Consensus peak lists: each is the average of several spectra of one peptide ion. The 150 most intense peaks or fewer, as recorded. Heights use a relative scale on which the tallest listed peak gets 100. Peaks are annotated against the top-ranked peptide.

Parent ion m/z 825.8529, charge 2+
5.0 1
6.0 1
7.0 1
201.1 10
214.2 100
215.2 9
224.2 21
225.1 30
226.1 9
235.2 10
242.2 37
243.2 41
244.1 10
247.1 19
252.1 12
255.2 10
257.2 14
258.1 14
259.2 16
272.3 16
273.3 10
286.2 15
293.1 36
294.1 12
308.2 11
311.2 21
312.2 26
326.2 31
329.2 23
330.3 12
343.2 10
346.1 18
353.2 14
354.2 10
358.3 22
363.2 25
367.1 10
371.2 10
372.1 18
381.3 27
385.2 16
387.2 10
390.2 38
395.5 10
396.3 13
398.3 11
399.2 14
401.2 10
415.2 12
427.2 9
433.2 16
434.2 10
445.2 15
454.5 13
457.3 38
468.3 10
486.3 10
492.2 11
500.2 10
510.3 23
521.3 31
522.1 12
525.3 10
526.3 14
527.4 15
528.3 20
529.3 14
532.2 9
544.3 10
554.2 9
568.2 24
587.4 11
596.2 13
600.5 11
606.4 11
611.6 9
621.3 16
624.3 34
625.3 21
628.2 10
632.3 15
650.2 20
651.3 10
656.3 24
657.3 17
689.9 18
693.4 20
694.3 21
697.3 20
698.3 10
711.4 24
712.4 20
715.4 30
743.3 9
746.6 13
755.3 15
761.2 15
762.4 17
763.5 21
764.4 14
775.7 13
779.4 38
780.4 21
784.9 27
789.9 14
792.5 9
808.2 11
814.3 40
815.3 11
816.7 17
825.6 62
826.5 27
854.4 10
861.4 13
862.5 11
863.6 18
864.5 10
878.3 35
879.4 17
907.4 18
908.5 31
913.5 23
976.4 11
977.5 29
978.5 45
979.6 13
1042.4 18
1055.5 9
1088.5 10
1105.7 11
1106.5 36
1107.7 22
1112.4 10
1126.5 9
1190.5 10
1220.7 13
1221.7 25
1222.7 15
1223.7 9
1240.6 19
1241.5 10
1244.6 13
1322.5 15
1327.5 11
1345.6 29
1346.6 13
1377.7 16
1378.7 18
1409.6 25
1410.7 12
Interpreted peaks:
- 243.2: y(2) +SH
- 390.2: y(3) +M(+15.99)
- 521.3: y(4) +M
- 650.2: y(5) +E
- 779.4: y(6) +E
- 878.3: y(7) +V
- 977.5: y(8) +V
- 1106.5: y(9) +E
- 1322.5: y(11) +SE
- 1409.6: y(12) +S
- 242.2: b(2) +QL
- 329.2: b(3) +S
- 632.3: y(5)-H2O
- 1088.5: y(9)-H2O
- 224.2: b(2)-H2O
- 311.2: b(3)-H2O
- 312.2: b(3)-NH3
- 398.3: b(4)-H2O
- 399.2: b(4)-NH3
- 528.3: b(5)-NH3
- 656.3: b(6)-H2O
- 1244.6: b(11)-NH3
- 214.2: a(2)
- 225.1: y(2)-H2O or b(2)-NH3
- 522.1: y(4) 13C
- 651.3: y(5) 13C
- 780.4: y(6) 13C
- 879.4: y(7) 13C
- 1107.7: y(9) 13C
- 1410.7: y(12) 13C
Assignment: QLSSEEVVEEMM(+15.99)SH
Reliability: 0.98
Other possibilities: none in contention
Modified residues: oxidation on M12
Chemical formula: C66H107N17O28S2
Share of listed intensity explained: 29%
Bond coverage: 10 of 13
Source protein: Metal-binding protein ZinT (zinT, P76344)
Residues the ladder does not order: Q1-L2, S4-E5, S13-H14

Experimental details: The sample derives from Escherichia coli. Fragmentation = HCD. Low-resolution MS/MS; allow 0.5 m/z on fragment masses.